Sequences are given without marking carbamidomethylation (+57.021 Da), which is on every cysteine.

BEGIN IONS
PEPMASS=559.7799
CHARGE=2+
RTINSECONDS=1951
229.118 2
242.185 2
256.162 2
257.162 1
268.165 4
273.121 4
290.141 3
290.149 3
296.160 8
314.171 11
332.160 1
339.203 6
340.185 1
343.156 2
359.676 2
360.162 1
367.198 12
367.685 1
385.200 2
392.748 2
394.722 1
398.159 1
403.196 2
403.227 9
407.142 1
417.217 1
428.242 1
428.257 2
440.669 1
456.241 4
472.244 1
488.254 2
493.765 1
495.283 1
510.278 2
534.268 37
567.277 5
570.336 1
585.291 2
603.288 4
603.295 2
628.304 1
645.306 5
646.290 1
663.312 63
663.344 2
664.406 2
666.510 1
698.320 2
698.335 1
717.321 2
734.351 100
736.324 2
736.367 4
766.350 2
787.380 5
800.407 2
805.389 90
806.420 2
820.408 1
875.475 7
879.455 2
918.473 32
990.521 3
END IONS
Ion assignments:
internal-ID	229.118
y2-NH3	273.121
y2	290.149
b3-H2O	296.160
b3	314.171
y5++	332.160
b4-H2O	367.198
y6++	367.685
y7++	403.196
y3	403.227
b5	456.241
y4	534.268
b6-H2O	567.277
b6	585.291
y5-H2O	645.306
y5-NH3	646.290
y5	663.312
b7-H2O	698.320
y6-NH3	717.321
y6	734.351
y7-H2O	787.380
y7	805.389
y8	918.473
Proposed peptide: EALAAEMIDR
Assignment confidence: 0.99
Modified residues: none
Calculated mass: 1117.5438 Da
Backbone bonds with an ion: 7 of 9
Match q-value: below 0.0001
From protein: Transcription-repair-coupling factor (mfd, A0A0H3C9F5)
Position in protein: 1047-1056
Residues whose order the peaks leave open: E1-A2, D9-R10

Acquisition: Origin (species): Caulobacter vibrioides NA1000. Recorded for this sample: strain: NA1000; material: whole cells. Digested with trypsin. Recorded on timsTOF Pro.